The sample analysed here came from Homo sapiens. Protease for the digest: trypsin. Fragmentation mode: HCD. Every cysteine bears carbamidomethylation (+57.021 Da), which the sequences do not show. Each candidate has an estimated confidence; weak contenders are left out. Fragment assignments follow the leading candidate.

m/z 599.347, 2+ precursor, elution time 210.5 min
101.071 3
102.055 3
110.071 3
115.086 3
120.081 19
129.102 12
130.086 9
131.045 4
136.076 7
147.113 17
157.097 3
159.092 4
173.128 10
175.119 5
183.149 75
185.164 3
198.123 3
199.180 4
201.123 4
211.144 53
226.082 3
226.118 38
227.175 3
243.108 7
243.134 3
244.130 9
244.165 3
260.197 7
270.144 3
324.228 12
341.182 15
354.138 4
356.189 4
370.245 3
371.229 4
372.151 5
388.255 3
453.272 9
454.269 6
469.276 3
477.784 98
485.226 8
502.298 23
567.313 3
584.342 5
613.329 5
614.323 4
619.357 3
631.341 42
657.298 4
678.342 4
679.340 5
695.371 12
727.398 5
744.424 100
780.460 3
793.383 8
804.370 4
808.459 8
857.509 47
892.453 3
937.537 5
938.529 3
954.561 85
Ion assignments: {"147.11": "y1", "260.20": "y2", "388.26": "y3", "502.30": "y4", "631.34": "y5", "744.42": "y6", "857.51": "y7", "954.56": "y8", "477.78": "y8^2", "131.05": "b1", "244.13": "b2", "341.18": "b3", "454.27": "b4", "129.10": "y1-H2O", "130.09": "y1-NH3", "370.25": "y3-H2O", "371.23": "y3-NH3", "613.33": "y5-H2O", "727.40": "y6-NH3", "937.54": "y8-NH3", "469.28": "y8-NH3^2", "226.12": "b2-H2O", "183.15": "internal-LP-CO", "199.18": "internal-LL-CO", "211.14": "internal-LP", "227.18": "internal-LL", "243.11": "internal-NQ", "243.13": "internal-LE", "324.23": "internal-LPL", "354.14": "internal-ENQ-H2O", "372.15": "internal-ENQ", "453.27": "internal-PLLE", "567.31": "internal-PLLEN", "695.37": "internal-PLLENQ", "101.07": "imm. Q", "102.06": "imm. E"}
Likeliest peptide: [Carbamyl]-SLPLLENQIK
Posterior probability: 0.99
Molecular formula: C53H92N14O17
Monoisotopic mass: 1196.6765 Da
Source protein: Interferon-induced GTP-binding protein Mx1 (MX1, P20591)
Protein positions: 338-347
Taxon: Homo sapiens